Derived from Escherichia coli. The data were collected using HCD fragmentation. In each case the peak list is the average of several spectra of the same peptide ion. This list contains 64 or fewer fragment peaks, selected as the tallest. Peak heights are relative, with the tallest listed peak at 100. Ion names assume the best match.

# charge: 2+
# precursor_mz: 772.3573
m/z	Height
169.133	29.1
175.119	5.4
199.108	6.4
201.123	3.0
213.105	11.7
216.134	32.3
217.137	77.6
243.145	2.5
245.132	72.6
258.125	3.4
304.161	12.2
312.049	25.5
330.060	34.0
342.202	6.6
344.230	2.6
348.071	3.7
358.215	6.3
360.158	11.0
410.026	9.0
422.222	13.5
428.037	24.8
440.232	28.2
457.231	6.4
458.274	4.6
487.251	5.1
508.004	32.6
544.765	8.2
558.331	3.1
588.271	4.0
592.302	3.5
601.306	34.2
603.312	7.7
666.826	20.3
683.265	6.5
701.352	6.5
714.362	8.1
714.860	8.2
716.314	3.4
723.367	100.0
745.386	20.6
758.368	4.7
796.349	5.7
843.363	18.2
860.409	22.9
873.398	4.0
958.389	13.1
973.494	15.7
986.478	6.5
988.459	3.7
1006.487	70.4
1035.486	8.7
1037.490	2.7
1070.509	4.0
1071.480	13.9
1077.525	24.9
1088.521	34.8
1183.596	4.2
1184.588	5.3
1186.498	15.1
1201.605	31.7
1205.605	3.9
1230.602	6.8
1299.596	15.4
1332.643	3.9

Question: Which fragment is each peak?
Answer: y7 843.363 | y8 958.389 | y9 1071.480 | y10 1186.498 | y11 1299.596 | b2 245.132 | b3 358.215 | b6 701.352 | b7 758.368 | b9 988.459 | b11 1230.602 | y2-98 216.134 | y3-98 344.230 | y4-98 458.274 | y7-98 745.386 | y8-98 860.409 | y9-98 973.494 | y9-98^2 487.251 | y10-98 1088.521 | y10-98^2 544.765 | y11-98 1201.605 | y11-98^2 601.306 | y12-98 1332.643 | y12-98^2 666.826 | a2 217.137 | parent-98^2 723.367 | int. NK 243.145 | int. IDL 342.202 | int. MID 360.158 | int. IDLD 457.231

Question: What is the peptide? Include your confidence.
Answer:
#1 IMIDLDGTENKS[Phospho]K [very high]

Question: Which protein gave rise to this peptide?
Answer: Enolase (eno, P0A6P9), residues 93 to 105.

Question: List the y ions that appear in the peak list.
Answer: y7, y8, y9, y10 and y11.

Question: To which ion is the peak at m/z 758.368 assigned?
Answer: The peak at m/z 758.368 is the ion b7, which here means the first 7 residues (IMIDLDG), charge 1+.

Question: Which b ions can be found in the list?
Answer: b2, b3, b6, b7, b9 and b11.